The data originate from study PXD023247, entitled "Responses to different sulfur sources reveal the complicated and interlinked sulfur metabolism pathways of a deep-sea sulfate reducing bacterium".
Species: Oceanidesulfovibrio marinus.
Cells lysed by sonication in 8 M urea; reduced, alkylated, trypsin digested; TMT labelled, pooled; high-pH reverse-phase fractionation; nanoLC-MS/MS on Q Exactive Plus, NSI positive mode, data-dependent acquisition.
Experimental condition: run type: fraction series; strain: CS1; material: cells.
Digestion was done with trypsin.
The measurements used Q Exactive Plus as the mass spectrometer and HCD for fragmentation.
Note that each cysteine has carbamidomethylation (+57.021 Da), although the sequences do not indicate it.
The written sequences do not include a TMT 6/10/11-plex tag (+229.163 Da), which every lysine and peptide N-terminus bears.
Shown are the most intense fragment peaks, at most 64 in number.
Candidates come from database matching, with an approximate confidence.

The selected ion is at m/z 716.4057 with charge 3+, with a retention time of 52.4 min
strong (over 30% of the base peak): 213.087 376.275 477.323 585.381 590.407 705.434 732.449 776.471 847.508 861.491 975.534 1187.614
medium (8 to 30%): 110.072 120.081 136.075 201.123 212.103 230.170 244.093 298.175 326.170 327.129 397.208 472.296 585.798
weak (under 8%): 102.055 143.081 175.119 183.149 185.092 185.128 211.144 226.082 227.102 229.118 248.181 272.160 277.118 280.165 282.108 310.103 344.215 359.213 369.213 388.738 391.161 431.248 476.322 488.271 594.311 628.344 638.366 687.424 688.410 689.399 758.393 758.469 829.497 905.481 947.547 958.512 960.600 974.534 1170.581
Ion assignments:
y2	477.32
int. PD	213.09
y4	705.43
b6	975.53
y5	776.47
y1	376.28
b5	861.49
y3	590.41
b3	585.38
b8	1187.61
b4	732.45
y6	847.51
imm F	120.08
whole tag	230.17
int. PDI	326.17
int. NPD	327.13
b2	472.30
int. DI-CO	201.12
int. NP	212.10
int. EN	244.09
int. PDIA	397.21
imm E	102.06
int. EN-H2O	226.08
int. FE	277.12
b1	359.21
int. FEN	391.16
int. PD-CO	185.09
y4-NH3	688.41
int. IA	185.13
y6-H2O	829.50
y4-H2O++	344.22
int. DI	229.12
b6-NH3	958.51
int. AA	143.08
y4-H2O	687.42
y7	960.60
b8-NH3	1170.58
y5++	388.74
Top hit: ELLFENPDIAAN[+0.9840]LTK
How sure: confident, 99%
Modifications: deamidation on N12 | Formula: C92[13C]8H161N19[15N]2O30 | Monoisotopic mass: 2146.1927 Da | Explained intensity: 85% | Bond coverage: 13 of 14 | Taxon: Oceanidesulfovibrio marinus | Stretches of unproven order: P7-D8